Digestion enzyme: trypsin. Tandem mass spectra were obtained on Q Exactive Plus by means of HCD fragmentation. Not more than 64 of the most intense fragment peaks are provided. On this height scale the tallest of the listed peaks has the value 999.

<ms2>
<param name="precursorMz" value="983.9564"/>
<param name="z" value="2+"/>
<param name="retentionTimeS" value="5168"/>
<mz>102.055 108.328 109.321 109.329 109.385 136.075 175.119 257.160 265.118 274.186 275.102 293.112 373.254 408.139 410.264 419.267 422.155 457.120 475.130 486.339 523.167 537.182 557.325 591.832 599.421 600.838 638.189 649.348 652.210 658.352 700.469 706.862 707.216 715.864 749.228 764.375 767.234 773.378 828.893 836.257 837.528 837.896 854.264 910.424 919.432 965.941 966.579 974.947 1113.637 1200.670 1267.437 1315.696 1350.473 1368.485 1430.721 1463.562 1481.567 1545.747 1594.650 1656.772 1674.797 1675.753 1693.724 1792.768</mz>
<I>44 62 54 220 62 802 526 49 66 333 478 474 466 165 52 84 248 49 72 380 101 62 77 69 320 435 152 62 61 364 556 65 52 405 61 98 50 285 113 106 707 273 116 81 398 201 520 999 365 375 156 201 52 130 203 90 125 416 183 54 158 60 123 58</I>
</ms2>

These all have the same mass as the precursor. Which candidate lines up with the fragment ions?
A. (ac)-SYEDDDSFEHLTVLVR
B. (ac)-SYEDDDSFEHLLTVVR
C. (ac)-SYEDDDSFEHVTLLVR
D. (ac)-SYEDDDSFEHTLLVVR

It's D: (ac)-SYEDDDSFEHTLLVVR. The b and y ions that match come to 29 for A, 29 for B, 27 for C and 32 for D.

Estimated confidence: 0.99
What each peak is: 974.947 p-H2O 2+ | 136.075 immonium Y | 837.528 y7 | 700.469 y6 | 175.119 y1 | 966.579 y8 | 275.102 b2-H2O | 293.112 b2 | 373.254 y3 | 600.838 y10 2+ | 1545.747 y13 | 715.864 y12 2+ | 919.432 y15 2+ | 486.339 y4 | 1200.670 y10 | 1113.637 y9 | 658.352 y11 2+ | 274.186 y2 | 599.421 y5 | 773.378 y13 2+ | 837.896 y14 2+ | 422.155 b3 | 1430.721 y12 | 1315.696 y11 | 1594.650 b13 | 408.139 YED internal | 1674.797 y14 | 1267.437 b10 | 1368.485 b11 | 1481.567 b12 | 1693.724 b14 | 854.264 b7 | 828.893 y14-H2O 2+ | 836.257 b7-H2O | 523.167 YEDD internal | 764.375 y13-H2O 2+ | 1463.562 b12-H2O | 910.424 y15-H2O 2+ | 557.325 y9 2+ | 475.130 EDDD internal | 591.832 y10-H2O 2+ | 265.118 a2 | 706.862 y12-H2O 2+ | 537.182 b4 | 649.348 y11-H2O 2+ | 652.210 b5 | 749.228 b6-H2O | 1656.772 y14-H2O | 1350.473 b11-H2O | 767.234 b6 | 257.160 y2-NH3 | 102.055 a1